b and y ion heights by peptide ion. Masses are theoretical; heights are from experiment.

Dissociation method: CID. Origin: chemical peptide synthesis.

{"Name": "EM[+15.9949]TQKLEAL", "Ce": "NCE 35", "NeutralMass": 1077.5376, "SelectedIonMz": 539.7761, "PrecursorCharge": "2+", "mz": [203.139, 277.085, 332.182, 351.213, 374.189, 378.133, 401.737, 438.710, 445.266, 474.229, 475.255, 506.192, 573.361, 634.286, 701.419, 747.371, 802.467, 876.413, 947.450], "intensity": [68, 8, 12, 4, 1, 3, 4, 12, 10, 100, 4, 4, 30, 2, 9, 8, 25, 42, 12], "ion": ["y2", "b2", "y3", "y6^2+", "b6^2+", "b3", "y7^2+", "b7^2+", "y4", "b8^2+", "y8^2+", "b4", "y5", "b5", "y6", "b6", "y7", "b7", "b8"]}

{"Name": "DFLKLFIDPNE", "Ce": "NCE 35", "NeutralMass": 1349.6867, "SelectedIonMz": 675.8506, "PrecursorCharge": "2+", "mz": [262.103, 263.103, 309.186, 359.156, 376.187, 439.263, 474.183, 504.282, 544.803, 545.303, 587.267, 602.324, 617.366, 618.337, 734.336, 764.434, 847.420, 877.518, 975.515, 992.545, 1088.599, 1089.598, 1203.641], "intensity": [3, 3, 1, 21, 4, 1, 90, 4, 2, 2, 11, 2, 8, 3, 11, 15, 7, 100, 6, 26, 2, 2, 2], "ion": ["y2", "b2", "b5^2+", "y3", "b3", "b7^2+", "y4", "b4", "y9^2+", "b9^2+", "y5", "b10^2+", "b5", "y10^2+", "y6", "b6", "y7", "b7", "y8", "b8", "y9", "b9", "b10"]}

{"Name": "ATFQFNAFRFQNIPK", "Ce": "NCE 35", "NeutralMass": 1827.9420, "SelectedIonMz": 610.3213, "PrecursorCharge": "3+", "mz": [173.092, 179.128, 236.150, 244.166, 300.179, 320.160, 357.250, 373.713, 448.219, 471.293, 525.298, 542.272, 560.817, 595.287, 599.351, 615.806, 617.838, 679.836, 691.372, 709.330, 736.857, 746.420, 755.402, 780.367, 793.399, 828.936, 841.926, 902.521, 927.436, 1049.589, 1083.537, 1120.626, 1230.605, 1358.664, 1381.738], "intensity": [1, 1, 1, 4, 1, 1, 1, 1, 3, 1, 8, 2, 6, 3, 4, 1, 10, 1, 64, 1, 2, 5, 57, 1, 7, 100, 1, 1, 1, 1, 1, 1, 1, 1, 1], "ion": ["b2", "y3^2+", "y4^2+", "y2", "y5^2+", "b3", "y3", "y6^2+", "b4", "y4", "y8^2+", "b9^2+", "y9^2+", "b5", "y5", "b10^2+", "y10^2+", "b11^2+", "y11^2+", "b6", "b12^2+", "y6", "y12^2+", "b7", "b13^2+", "y13^2+", "b14^2+", "y7", "b8", "y8", "b9", "y9", "b10", "b11", "y11"]}

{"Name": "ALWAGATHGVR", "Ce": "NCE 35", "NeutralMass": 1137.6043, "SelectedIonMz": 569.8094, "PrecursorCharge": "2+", "mz": [175.119, 185.128, 274.187, 285.161, 320.680, 331.209, 349.191, 371.208, 384.709, 433.219, 442.245, 468.268, 477.749, 482.754, 499.266, 534.291, 570.303, 640.353, 671.351, 697.374, 768.411, 808.410, 865.432, 954.490, 964.500], "intensity": [3, 3, 2, 1, 1, 12, 4, 19, 8, 1, 18, 18, 100, 2, 5, 10, 1, 13, 4, 73, 45, 6, 3, 14, 9], "ion": ["y1", "b2", "y2", "y5^2+", "y6^2+", "y3", "y7^2+", "b3", "y8^2+", "b9^2+", "b4", "y4", "y9^2+", "b10^2+", "b5", "y10^2+", "b6", "y6", "b7", "y7", "y8", "b8", "b9", "y9", "b10"]}

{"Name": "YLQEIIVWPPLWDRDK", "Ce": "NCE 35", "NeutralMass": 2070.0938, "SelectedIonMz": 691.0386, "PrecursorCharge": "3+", "mz": [209.624, 262.140, 267.138, 277.155, 360.177, 405.213, 416.719, 418.241, 465.246, 513.772, 533.268, 534.256, 606.812, 647.340, 656.346, 712.888, 719.347, 760.424, 769.430, 832.431, 833.951, 859.492, 897.981, 929.484, 954.523, 963.001, 1026.537, 1045.572, 1142.625, 1212.616, 1239.677, 1311.684, 1352.761, 1538.841], "intensity": [1, 1, 1, 6, 1, 5, 1, 1, 1, 21, 1, 7, 31, 11, 20, 56, 1, 6, 32, 1, 58, 7, 100, 3, 8, 1, 4, 4, 1, 1, 1, 1, 1, 1], "ion": ["y3^2+", "y2", "y4^2+", "b2", "y5^2+", "b3", "y6^2+", "y3", "y7^2+", "y8^2+", "y4", "b4", "y9^2+", "b5", "y10^2+", "y11^2+", "y5", "b6", "y12^2+", "y6", "y13^2+", "b7", "y14^2+", "y7", "y15^2+", "b15^2+", "y8", "b8", "b9", "y9", "b10", "y10", "b11", "b12"]}

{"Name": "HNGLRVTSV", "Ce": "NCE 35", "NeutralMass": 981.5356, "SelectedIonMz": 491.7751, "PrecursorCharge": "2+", "mz": [205.118, 252.109, 281.171, 289.662, 306.166, 309.131, 339.196, 389.720, 405.234, 422.215, 423.246, 433.236, 561.336, 578.316, 674.420, 677.384, 731.441, 778.432, 845.484, 865.464], "intensity": [5, 43, 1, 2, 2, 2, 2, 20, 3, 3, 2, 36, 9, 3, 7, 5, 100, 3, 94, 2], "ion": ["y2", "b2", "y5^2+", "b5^2+", "y3", "b3", "b6^2+", "b7^2+", "y4", "b4", "y8^2+", "b8^2+", "y5", "b5", "y6", "b6", "y7", "b7", "y8", "b8"]}